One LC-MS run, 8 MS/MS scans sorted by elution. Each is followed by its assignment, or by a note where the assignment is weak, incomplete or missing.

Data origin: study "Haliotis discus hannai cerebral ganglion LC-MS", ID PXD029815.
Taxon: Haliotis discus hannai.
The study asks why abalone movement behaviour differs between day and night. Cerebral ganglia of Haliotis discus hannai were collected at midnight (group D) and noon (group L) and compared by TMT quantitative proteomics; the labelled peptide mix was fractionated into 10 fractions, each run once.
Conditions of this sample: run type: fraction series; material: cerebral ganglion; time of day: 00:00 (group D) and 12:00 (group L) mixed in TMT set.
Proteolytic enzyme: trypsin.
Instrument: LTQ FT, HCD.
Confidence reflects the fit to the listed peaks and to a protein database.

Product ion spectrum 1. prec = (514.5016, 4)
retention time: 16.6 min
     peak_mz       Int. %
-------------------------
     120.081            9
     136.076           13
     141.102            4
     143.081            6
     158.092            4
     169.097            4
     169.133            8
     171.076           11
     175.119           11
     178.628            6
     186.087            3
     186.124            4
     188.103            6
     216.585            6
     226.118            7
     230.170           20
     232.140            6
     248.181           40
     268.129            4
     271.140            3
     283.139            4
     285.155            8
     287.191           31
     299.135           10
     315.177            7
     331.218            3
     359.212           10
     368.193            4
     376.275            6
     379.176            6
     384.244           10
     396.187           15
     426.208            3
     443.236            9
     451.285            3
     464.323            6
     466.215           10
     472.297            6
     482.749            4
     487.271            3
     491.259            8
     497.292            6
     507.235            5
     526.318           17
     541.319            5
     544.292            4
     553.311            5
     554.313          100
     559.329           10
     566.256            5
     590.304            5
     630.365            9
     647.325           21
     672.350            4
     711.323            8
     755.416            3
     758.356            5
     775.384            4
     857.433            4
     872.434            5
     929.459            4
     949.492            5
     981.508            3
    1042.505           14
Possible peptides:
1. [TMT6plex]-GPP[Oxidation]GPP[Oxidation]GQP[Oxidation]GPQGFQGM[Oxidation]R, probability 65%
Identified fragments: 554.313 -> b4; 287.191 -> b1; 647.325 -> y6-CH4SO; 230.170 -> intact tag; 526.318 -> a4; 396.187 -> internal PP[Oxidation]GQ; 1042.505 -> y10-CH4SO; 175.119 -> y1; 384.244 -> b2; 299.135 -> internal P[Oxidation]GQ; 120.081 -> imm F; 443.236 -> y4-CH4SO; 711.323 -> y6; 315.177 -> y3-CH4SO; 379.176 -> y3; 497.292 -> b3; 949.492 -> b8; 507.235 -> y4; 590.304 -> y5-CH4SO; 872.434 -> y8-CH4SO; 566.256 -> internal P[Oxidation]GPP[Oxidation]GQ; 268.129 -> internal PP[Oxidation]G; 775.384 -> y7-CH4SO; 929.459 -> y9-CH4SO; 158.092 -> y1-NH3; 283.139 -> internal GPQ

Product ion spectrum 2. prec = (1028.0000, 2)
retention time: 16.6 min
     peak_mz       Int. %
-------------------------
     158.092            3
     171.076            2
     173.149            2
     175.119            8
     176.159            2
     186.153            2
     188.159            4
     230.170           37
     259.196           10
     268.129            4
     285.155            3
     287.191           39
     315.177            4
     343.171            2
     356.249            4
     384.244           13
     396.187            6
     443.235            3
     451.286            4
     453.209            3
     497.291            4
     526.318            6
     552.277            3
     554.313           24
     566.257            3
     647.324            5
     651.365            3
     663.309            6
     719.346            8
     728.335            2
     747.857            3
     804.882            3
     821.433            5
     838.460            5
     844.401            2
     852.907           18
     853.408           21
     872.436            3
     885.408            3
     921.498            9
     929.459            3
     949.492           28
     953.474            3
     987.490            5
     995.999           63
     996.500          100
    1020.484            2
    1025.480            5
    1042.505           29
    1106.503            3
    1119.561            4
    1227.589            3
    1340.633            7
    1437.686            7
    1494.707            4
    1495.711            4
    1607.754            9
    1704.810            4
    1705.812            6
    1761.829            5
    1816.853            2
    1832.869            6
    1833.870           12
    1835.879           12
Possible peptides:
1. [TMT6plex]-GPP[Oxidation]GPP[Oxidation]GQP[Oxidation]GPQGFQGM[Oxidation]R, probability 50%
2. [TMT6plex]-GPP[Oxidation]GPP[Oxidation]GQP[Oxidation]GP[Oxidation]QGFQGMR, probability 25%
The site of the modification is ambiguous.
Identified fragments for the first candidate: 996.500 -> precursor-CH4SO²⁺ iso1; 995.999 -> precursor-CH4SO²⁺; 287.191 -> b1; 230.170 -> intact tag; 1042.505 -> y10-CH4SO; 949.492 -> b8; 554.313 -> b4; 384.244 -> b2; 259.196 -> a1; 921.498 -> a8; 1607.754 -> y16-CH4SO; 175.119 -> y1; 1437.686 -> y14-CH4SO; 1340.633 -> y13-CH4SO; 396.187 -> internal PP[Oxidation]GQ; 526.318 -> a4; 1705.812 -> y17-CH4SO iso1; 647.324 -> y6-CH4SO; 821.433 -> b7; 1704.810 -> y17-CH4SO; 1495.711 -> y15-CH4SO iso1; 1119.561 -> b10; 315.177 -> y3-CH4SO; 356.249 -> a2; 497.291 -> b3; 268.129 -> internal PP[Oxidation]G; 1494.707 -> y15-CH4SO; 443.235 -> y4-CH4SO; 453.209 -> internal P[Oxidation]GPQG; 566.257 -> internal P[Oxidation]GPP[Oxidation]GQ; 1106.503 -> y10; 872.436 -> y8-CH4SO; 1227.589 -> y12-CH4SO; 929.459 -> y9-CH4SO; 158.092 -> y1-NH3; 651.365 -> b5

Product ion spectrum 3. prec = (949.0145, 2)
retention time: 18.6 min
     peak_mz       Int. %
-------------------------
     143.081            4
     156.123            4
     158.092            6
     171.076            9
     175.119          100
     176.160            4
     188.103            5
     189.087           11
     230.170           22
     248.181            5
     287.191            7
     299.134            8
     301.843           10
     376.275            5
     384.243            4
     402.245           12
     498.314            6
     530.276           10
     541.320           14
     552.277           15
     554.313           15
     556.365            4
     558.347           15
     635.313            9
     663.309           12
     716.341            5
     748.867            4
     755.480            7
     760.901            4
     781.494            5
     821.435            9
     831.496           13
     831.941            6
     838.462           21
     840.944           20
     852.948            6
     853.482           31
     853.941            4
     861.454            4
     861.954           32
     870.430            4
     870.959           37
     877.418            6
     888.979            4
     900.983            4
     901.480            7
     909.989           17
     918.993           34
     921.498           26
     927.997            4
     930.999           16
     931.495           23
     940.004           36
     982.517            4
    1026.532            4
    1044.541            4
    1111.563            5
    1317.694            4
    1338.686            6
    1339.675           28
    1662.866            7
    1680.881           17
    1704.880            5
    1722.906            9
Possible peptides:
1. [TMT6plex]-EK[TMT6plex]DEEIDNIRR, carrying a sodium ion in place of a proton (+21.982 Da) at an undetermined site, probability 90%
Identified fragments: 175.119 -> y1; 940.004 -> precursor-H2O²⁺; 861.954 -> b10²⁺; 853.482 -> b3; 1339.675 -> b7; 230.170 -> intact tag; 558.347 -> y4; 541.320 -> y4-NH3; 1722.906 -> b10; 852.948 -> b10-H2O²⁺; 158.092 -> y1-NH3; 1111.563 -> b5; 1704.880 -> b10-H2O; 1026.532 -> y8-H2O; 1044.541 -> y8; 982.517 -> b4; 760.901 -> y10-H2O²⁺

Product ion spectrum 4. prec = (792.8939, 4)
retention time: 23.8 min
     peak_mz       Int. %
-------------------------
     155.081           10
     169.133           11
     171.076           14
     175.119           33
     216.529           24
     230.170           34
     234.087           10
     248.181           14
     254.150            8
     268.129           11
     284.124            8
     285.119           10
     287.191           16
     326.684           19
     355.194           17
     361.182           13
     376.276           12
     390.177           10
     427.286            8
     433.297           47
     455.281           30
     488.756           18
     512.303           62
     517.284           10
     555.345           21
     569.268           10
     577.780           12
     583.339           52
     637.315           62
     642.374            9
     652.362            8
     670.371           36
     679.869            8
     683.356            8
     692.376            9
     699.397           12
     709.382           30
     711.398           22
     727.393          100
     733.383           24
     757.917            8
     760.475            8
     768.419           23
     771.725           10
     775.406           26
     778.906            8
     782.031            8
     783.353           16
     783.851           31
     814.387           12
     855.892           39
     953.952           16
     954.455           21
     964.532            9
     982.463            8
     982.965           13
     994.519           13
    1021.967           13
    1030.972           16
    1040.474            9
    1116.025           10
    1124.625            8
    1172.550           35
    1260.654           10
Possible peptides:
1. [TMT6plex]-GPAGASGPPGLNGPVGAP[Oxidation]GNSGPP[Oxidation]GPSGERGER, probability 35%
Identified fragments: 727.393 -> b7; 512.303 -> b4; 583.339 -> b5; 855.892 -> y18²⁺; 670.371 -> b6; 230.170 -> intact tag; 175.119 -> y1; 709.382 -> b7-H2O; 455.281 -> b3; 555.345 -> a5; 954.455 -> y20²⁺ iso1; 287.191 -> b1; 1030.972 -> y22-NH3²⁺; 953.952 -> y20²⁺; 783.353 -> y16-NH3²⁺; 171.076 -> internal P[Oxidation]G; 982.965 -> y21²⁺ iso1; 361.182 -> y3; 699.397 -> a7; 577.780 -> y11²⁺; 268.129 -> internal GPP[Oxidation]; 285.119 -> internal P[Oxidation]GN; 155.081 -> internal GP; 569.268 -> y11-NH3²⁺; 1116.025 -> y24-NH3²⁺; 517.284 -> y4; 1040.474 -> y10-NH3; 642.374 -> a6; 427.286 -> a3; 982.463 -> y21²⁺; 652.362 -> b6-H2O; 254.150 -> internal GPV

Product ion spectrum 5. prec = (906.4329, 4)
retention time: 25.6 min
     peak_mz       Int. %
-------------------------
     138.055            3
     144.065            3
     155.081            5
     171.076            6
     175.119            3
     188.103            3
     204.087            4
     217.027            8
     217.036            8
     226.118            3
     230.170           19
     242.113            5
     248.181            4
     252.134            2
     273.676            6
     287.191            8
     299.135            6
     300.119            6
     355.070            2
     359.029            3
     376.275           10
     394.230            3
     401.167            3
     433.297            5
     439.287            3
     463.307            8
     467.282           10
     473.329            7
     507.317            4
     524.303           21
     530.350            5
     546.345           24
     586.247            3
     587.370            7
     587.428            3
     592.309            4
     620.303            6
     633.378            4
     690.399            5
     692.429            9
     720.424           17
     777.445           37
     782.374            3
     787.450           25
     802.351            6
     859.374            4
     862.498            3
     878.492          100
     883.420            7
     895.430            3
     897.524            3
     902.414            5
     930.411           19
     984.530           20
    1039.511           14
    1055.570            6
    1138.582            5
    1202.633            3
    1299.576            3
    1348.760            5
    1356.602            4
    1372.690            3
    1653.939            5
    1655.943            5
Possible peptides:
1. [TMT6plex]-GDNGNDGAP[Oxidation]GQAGPPGPTGPAGYP[Oxidation]GETGQPGSP[Oxidation]GK[TMT6plex], probability 35%
Identified fragments: 787.450 -> y6; 546.345 -> y3; 230.170 -> intact tag; 930.411 -> b8; 376.275 -> y1; 287.191 -> b1; 802.351 -> b6; 1055.570 -> y9-H2O; 300.119 -> internal P[Oxidation]GE; 299.135 -> internal P[Oxidation]GQ; 273.676 -> y3²⁺; 902.414 -> a8; 433.297 -> y2; 242.113 -> internal GAP[Oxidation]; 690.399 -> y5; 1356.602 -> b13; 633.378 -> y4; 859.374 -> b7; 394.230 -> y6²⁺; 1299.576 -> b12; 226.118 -> internal AGP; 1372.690 -> y12; 586.247 -> internal P[Oxidation]GETGQ; 401.167 -> internal P[Oxidation]GET; 252.134 -> internal GPP

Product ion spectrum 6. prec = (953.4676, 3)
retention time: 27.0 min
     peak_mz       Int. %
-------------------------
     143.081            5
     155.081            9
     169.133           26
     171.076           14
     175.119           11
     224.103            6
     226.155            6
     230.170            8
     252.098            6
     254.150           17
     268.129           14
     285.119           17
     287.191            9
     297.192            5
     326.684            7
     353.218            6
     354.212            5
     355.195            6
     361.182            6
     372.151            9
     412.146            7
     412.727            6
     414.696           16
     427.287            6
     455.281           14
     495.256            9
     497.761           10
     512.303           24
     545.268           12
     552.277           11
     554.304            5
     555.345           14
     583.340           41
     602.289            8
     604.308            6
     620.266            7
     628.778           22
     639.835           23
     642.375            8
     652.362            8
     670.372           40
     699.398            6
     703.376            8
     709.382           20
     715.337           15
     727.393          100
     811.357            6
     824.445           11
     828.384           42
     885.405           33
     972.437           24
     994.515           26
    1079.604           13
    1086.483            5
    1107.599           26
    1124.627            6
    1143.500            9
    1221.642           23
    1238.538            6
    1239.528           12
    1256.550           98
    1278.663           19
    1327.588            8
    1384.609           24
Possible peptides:
1. [TMT6plex]-GPAGASGPP[Oxidation]GLNGPVGAP[Oxidation]GNSGP[Oxidation]P[Oxidation]GPSGER, probability 75%
Identified fragments: 727.393 -> b7; 1256.550 -> y13; 828.384 -> y8; 583.340 -> b5; 670.372 -> b6; 885.405 -> y9; 1107.599 -> b11; 994.515 -> b10; 512.303 -> b4; 1384.609 -> y15; 972.437 -> y10; 1221.642 -> b12; 628.778 -> y13²⁺; 709.382 -> b7-H2O; 1278.663 -> b13; 254.150 -> internal GPV; 285.119 -> internal P[Oxidation]GN; 414.696 -> y8²⁺; 715.337 -> y7; 455.281 -> b3; 555.345 -> a5; 268.129 -> internal GPP[Oxidation]; 171.076 -> internal P[Oxidation]G; 1079.604 -> a11; 545.268 -> y5; 1239.528 -> y13-NH3; 552.277 -> internal PP[Oxidation]GLNG; 175.119 -> y1; 824.445 -> b8; 287.191 -> b1; 155.081 -> internal GP; 495.256 -> internal PP[Oxidation]GLN; 372.151 -> internal P[Oxidation]GNS; 1143.500 -> y12; 602.289 -> y6; 652.362 -> b6-H2O; 642.375 -> a6; 1327.588 -> y14; 230.170 -> intact tag; 620.266 -> y13-NH3²⁺; 361.182 -> y3; 1238.538 -> y13-H2O; 699.398 -> a7; 811.357 -> y8-NH3; 427.287 -> a3; 143.081 -> internal P[Oxidation]G-CO; 1086.483 -> y11

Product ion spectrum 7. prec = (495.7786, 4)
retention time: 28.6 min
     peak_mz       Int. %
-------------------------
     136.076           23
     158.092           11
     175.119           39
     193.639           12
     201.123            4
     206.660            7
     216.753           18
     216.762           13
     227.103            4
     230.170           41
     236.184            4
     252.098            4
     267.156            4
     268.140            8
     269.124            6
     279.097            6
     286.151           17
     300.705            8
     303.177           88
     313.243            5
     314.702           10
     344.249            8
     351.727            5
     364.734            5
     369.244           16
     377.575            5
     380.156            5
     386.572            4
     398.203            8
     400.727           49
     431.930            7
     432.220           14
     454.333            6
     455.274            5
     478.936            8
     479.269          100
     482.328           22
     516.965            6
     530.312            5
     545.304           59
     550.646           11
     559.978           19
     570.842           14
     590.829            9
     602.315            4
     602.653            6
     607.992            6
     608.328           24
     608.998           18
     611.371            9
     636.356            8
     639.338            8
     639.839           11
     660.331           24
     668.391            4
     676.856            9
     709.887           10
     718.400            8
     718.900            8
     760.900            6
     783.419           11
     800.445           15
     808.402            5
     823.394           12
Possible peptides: unknown

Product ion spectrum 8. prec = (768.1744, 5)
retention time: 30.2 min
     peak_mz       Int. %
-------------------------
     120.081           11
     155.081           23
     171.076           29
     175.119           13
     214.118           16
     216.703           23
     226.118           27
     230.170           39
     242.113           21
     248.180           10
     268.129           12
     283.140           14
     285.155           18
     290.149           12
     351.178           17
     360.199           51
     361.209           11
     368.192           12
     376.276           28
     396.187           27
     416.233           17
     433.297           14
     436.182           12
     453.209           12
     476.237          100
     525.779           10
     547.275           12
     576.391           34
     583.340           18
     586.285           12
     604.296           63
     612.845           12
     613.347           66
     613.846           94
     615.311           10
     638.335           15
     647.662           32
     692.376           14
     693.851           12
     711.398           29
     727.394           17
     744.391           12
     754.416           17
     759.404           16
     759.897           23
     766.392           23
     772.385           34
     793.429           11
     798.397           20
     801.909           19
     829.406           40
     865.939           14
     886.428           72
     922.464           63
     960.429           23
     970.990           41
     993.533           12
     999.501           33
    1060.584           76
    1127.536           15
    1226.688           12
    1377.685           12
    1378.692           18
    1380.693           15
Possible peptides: unknown